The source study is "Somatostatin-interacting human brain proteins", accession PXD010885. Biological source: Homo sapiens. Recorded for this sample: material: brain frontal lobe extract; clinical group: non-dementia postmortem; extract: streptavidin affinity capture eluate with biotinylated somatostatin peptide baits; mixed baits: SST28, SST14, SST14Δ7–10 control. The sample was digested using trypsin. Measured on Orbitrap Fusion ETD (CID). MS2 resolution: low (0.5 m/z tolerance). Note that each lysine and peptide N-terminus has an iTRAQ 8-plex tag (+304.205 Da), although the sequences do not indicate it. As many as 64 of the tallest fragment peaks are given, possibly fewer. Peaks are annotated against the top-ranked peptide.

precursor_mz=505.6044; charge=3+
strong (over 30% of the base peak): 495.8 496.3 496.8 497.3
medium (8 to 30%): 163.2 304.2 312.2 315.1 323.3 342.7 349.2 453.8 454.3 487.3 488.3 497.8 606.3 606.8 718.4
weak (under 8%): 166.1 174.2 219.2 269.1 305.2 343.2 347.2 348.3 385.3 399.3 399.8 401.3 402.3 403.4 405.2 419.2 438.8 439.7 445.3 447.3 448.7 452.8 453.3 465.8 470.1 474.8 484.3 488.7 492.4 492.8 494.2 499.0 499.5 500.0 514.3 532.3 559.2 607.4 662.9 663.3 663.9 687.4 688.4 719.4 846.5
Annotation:
304.2 → y2 +ER
419.2 → y3 +N[+0.9840]
532.3 → y4 +L
718.4 → y5 +W
342.7 → b4 2+
492.4 → b6 2+ +LW
606.3 → b8 2+ +LN[+0.9840]
514.3 → y4-H2O
719.4 → y5 isotope
Call: HGNALWLN[+0.9840]ER 0.60; alternatively none of these 0.40
Observed mass: 1513.791 Da